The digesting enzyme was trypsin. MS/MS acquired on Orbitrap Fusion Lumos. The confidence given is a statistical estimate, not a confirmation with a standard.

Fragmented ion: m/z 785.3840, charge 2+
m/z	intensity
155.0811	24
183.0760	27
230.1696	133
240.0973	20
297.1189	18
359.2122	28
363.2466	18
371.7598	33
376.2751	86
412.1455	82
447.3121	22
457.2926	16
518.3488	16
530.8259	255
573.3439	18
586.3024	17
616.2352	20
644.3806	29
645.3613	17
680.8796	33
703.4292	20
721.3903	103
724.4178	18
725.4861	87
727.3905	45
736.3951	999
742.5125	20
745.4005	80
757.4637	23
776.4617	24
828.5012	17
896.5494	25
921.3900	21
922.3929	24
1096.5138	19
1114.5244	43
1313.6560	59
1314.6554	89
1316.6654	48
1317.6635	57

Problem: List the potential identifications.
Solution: [Acetyl]-S[Phospho]AGGDFGNPLRK[TMT6plex]
How sure: 0.99
Next best: none

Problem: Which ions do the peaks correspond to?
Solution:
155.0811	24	unknown
183.0760	27	b2-H3PO4
230.1696	133	cleaved tag
240.0973	20	b3-H3PO4
297.1189	18	b4-H3PO4
359.2122	28	unknown
363.2466	18	unknown
371.7598	33	unknown
376.2751	86	y1
412.1455	82	b5-H3PO4
447.3121	22	unknown
457.2926	16	y6++
518.3488	16	unknown
530.8259	255	y7++
573.3439	18	unknown
586.3024	17	unknown
616.2352	20	b7-H3PO4
644.3806	29	unknown
645.3613	17	y10++
680.8796	33	y11++
703.4292	20	unknown
721.3903	103	unknown
724.4178	18	unknown
725.4861	87	y4-NH3
727.3905	45	unknown
736.3951	999	precursor-H3PO4++
742.5125	20	y4
745.4005	80	unknown
757.4637	23	unknown
776.4617	24	unknown
828.5012	17	unknown
896.5494	25	y6-NH3
921.3900	21	unknown
922.3929	24	unknown
1096.5138	19	b11-H3PO4
1114.5244	43	unknown
1313.6560	59	unknown
1314.6554	89	unknown
1316.6654	48	unknown
1317.6635	57	unknown

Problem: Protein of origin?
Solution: Ras-related protein Rab-6A (Rab6a, P35279), residues 2 to 13 (shared; other genes: 1).